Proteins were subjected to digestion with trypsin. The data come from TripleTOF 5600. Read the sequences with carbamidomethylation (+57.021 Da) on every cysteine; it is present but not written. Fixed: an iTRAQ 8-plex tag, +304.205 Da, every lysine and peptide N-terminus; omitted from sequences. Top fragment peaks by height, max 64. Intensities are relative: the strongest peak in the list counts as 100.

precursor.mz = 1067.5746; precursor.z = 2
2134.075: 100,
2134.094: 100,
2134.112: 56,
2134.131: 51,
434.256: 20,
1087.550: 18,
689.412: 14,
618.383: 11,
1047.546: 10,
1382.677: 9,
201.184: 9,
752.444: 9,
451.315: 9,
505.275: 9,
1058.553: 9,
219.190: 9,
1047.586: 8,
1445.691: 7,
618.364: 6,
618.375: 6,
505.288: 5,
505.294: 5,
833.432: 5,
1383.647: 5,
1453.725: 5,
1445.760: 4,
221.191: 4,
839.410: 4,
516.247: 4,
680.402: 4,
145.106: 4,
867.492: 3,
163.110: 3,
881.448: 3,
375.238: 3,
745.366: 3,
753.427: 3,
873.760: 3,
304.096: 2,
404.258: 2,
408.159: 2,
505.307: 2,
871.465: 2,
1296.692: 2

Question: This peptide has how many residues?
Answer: Number of residues: 15.

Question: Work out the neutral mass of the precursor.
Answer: Take the m/z, subtract 1.00728, multiply what remains by 2, and you get 2133.135 Da.

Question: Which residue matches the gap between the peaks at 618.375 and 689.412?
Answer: Here the gap is 71.037, a match for alanine (A) with its residue mass of 71.037.

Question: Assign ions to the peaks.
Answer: y1 +K (451.32), y4 +AET (752.44), y7 +GYD (1087.55), y11 (1445.69), b1 +E (434.26), b2 +A (505.29), b3 +I (618.38), b4 +A (689.41), b8 (1047.55), b11 +GYD (1382.68), b12 +A (1453.73), precursor-H2O++ (1058.55), precursor (2134.11)

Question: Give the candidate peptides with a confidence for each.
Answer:
- EAIASGVDGYDAETK | 99%